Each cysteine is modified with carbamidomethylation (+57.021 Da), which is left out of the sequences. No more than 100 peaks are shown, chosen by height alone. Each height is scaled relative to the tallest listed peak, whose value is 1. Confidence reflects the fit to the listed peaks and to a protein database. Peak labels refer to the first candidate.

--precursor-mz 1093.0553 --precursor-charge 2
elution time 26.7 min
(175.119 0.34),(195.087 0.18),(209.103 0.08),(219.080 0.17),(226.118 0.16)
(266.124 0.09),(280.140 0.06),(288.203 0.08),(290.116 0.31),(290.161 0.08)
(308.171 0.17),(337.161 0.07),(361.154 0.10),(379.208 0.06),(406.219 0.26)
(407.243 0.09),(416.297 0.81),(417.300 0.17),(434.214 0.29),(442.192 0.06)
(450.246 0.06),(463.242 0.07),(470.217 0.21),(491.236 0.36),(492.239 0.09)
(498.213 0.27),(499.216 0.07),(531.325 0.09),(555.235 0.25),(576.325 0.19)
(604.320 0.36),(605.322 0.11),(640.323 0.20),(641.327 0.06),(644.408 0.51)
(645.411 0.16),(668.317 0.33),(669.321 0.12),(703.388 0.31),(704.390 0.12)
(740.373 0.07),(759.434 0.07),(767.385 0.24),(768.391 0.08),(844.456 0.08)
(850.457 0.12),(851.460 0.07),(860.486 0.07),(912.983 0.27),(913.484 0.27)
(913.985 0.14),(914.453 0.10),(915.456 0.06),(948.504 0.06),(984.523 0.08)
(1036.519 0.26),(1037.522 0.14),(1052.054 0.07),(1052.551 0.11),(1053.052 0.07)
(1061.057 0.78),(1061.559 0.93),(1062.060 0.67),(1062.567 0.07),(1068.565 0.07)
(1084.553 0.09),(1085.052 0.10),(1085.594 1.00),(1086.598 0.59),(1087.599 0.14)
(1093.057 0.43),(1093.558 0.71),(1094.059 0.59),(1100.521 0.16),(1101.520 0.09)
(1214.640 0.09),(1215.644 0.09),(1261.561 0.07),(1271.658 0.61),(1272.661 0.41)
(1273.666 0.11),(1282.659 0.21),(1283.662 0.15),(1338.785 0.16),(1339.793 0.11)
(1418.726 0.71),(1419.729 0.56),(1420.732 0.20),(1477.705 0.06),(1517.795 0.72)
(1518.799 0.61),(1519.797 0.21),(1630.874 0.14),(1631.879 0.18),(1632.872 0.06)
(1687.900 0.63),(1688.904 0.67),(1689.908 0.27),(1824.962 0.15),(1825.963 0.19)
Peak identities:
y(1) 175.12
internal-HG 195.09
internal-AH 209.10
b(2) 219.08
b(3)-CH4SO 226.12
internal-AHG 266.12
internal-AAH 280.14
y(2) 288.20
b(3) 290.12
internal-HGI 308.17
internal-AAHG 337.16
b(4) 361.15
internal-AHGI 379.21
internal-HGIV 407.24
y(3) 416.30
y(3) M+1 417.30
b(5)-CH4SO 434.21
internal-PQTD 442.19
a(5) 470.22
b(6)-CH4SO 491.24
b(6)-CH4SO M+1 492.24
b(5) 498.21
b(5) M+1 499.22
y(4) 531.33
b(6) 555.24
b(7)-CH4SO 604.32
b(7)-CH4SO M+1 605.32
a(7) 640.32
a(7) M+1 641.33
y(5) 644.41
y(5) M+1 645.41
b(7) 668.32
b(7) M+1 669.32
b(8)-CH4SO 703.39
b(8)-CH4SO M+1 704.39
y(6) 759.43
b(8) 767.39
b(8) M+1 768.39
y(15)^2 844.46
b(9)-CH4SO 850.46
b(9)-CH4SO M+1 851.46
y(7) 860.49
y(16)^2 912.98
y(16)^2 M+1 913.48
y(16)^2 M+2 913.99
b(9) 914.45
b(9) M+1 915.46
y(17)^2 948.50
b(11)-CH4SO 1036.52
b(11)-CH4SO M+1 1037.52
precursor-CH4SO^2 1061.06
precursor-CH4SO^2 M+1 1061.56
precursor-CH4SO^2 M+2 1062.06
precursor-CH4SO^2 M+3 1062.57
y(9)-NH3 1068.57
precursor-NH3^2 1084.55
precursor-NH3^2 M+1 1085.05
y(9) 1085.59
y(9) M+1 1086.60
y(9) M+2 1087.60
precursor^2 1093.06
precursor^2 M+1 1093.56
precursor^2 M+2 1094.06
b(11) 1100.52
b(11) M+1 1101.52
y(10) 1214.64
y(10) M+1 1215.64
y(11) 1271.66
y(11) M+1 1272.66
y(11) M+2 1273.67
y(12) 1418.73
y(12) M+1 1419.73
y(12) M+2 1420.73
b(15)-CH4SO 1477.71
y(13) 1517.80
y(13) M+1 1518.80
y(13) M+2 1519.80
y(14) 1630.87
y(14) M+1 1631.88
y(14) M+2 1632.87
y(15) 1687.90
y(15) M+1 1688.90
y(15) M+2 1689.91
y(16) 1824.96
y(16) M+1 1825.96
Best match: AM(ox)AAHGIVFGEPQTDIDKIR (99%)
Modified residues: oxidation on M2; Elemental formula: C95H153N27O30S; Matched intensity: 93%; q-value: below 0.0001; From protein: Dihydrolipoyl dehydrogenase (lpdA, B6ELF5); Protein positions: 68-87; Organism: Aliivibrio salmonicida; Precursor neutral mass: 2184.096 Da; Residues whose order the peaks leave open: A1-M2, P12-Q13

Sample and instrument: The sample was prepared from Aliivibrio salmonicida LFI1238. The study tests whether the fish pathogen Aliivibrio salmonicida LFI1238 can degrade and use chitin despite gene decay in its chitinolytic pathway. Proteomics was done on cultures grown on beta-chitin as the sole carbon source, split into supernatant, cell pellet and substrate-bound fractions, to detect the chitinase and lytic polysaccharide monooxygenases. Sample details: strain: LFI1238; medium: minimal medium with 1% beta-chitin as sole carbon source; time: mid-exponential phase. The protein sample was treated with trypsin for digestion. Peptides were fragmented with HCD and the spectra were recorded on Q Exactive.